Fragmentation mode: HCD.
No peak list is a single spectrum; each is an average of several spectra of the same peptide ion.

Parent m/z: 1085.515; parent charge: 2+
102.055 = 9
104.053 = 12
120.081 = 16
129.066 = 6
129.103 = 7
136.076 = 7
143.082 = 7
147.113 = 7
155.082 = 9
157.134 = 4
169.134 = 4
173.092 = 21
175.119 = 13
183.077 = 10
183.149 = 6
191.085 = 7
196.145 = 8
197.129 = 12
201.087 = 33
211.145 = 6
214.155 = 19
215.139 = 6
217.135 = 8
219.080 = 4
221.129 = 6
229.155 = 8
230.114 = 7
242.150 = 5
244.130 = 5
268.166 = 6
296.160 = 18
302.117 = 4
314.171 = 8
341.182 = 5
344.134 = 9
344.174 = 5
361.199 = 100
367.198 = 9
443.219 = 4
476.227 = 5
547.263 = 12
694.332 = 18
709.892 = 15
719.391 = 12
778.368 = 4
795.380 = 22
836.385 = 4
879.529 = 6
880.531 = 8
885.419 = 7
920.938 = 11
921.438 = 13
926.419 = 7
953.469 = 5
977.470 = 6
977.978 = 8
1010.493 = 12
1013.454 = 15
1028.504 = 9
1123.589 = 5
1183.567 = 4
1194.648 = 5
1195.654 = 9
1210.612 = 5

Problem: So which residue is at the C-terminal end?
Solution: R, that is, arginine.

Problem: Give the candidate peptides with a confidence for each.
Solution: EALAVDRTDGISM(+15.99)TFADWR
Match confidence: 99%

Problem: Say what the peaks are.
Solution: y(1) = 175.119 | y(2) = 361.199 | y(3) = 476.227 | y(4) = 547.263 | y(5) = 694.332 | y(6) = 795.380 | b(2) = 201.087 | b(3) = 314.171 | b(10) = 1028.504 | y(2)-NH3 = 344.174 | b(2)-H2O = 183.077 | b(3)-H2O = 296.160 | b(4)-H2O = 367.198 | b(9)-H2O = 953.469 | b(10)-H2O = 1010.493 | b(12)-H2O = 1210.612 | a(1) = 102.055 | a(2) = 173.092 | int(DW) = 302.117 | Imm-M = 104.053 | Imm-F = 120.081

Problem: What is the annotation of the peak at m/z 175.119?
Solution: That's y(1) at m/z 175.119, in other words the last residue (R), charge 1+.

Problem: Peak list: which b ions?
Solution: b2, b3 and b10.

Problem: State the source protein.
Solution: Phosphomannomutase (manB, P24175), residues 400 to 418.

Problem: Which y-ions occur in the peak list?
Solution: y1, y2, y3, y4, y5 and y6.